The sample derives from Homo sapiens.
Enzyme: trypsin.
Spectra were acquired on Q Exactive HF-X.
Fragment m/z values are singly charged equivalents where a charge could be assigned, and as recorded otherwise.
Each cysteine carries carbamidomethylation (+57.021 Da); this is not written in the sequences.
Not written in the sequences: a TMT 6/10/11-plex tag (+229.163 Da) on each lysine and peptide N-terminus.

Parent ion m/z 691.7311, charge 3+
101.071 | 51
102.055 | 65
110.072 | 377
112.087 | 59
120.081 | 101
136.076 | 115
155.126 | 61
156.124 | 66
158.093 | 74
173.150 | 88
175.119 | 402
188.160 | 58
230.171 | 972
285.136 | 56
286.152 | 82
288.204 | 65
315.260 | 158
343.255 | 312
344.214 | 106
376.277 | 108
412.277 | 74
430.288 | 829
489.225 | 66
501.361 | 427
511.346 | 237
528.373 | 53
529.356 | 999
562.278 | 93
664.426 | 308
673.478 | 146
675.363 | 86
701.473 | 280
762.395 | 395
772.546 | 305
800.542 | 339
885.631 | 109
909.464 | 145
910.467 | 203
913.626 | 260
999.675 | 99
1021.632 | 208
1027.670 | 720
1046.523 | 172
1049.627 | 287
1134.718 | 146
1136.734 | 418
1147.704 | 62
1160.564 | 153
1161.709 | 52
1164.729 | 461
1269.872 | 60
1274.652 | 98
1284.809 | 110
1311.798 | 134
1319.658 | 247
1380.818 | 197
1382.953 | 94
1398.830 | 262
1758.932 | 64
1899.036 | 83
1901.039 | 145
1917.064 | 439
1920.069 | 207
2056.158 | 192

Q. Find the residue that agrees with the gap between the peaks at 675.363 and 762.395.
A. The gap comes to 87.032. The residue that fits is serine (S), residue mass 87.032.

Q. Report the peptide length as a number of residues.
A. 13 amino acid residues.

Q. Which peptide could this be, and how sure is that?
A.
1. NKVLNHFSIMQQR, confident

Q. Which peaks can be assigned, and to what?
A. whole tag 230.171, b5 1027.670, b6 1164.729, a6 1136.734, y1 175.119, y6 762.395, imm. H 110.072, b3 800.542, a3 772.546, b2 701.473, b8 1398.830, b4 913.626, b8-H2O 1380.818, y8 1046.523, y9 1160.564, a2 673.478, y7 909.464, b7 1311.798, a4 885.631, b1 344.214, imm. F 120.081, a5 999.675, y4 562.278, y5 675.363, y2-NH3 286.152, y1-NH3 158.093, b6-NH3 1147.704, imm. R-NH3 112.087, imm. Q 101.071

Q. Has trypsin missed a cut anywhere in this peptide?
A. 1, C-terminal to K2.

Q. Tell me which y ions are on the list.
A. y1, y4, y5, y6, y7, y8 and y9.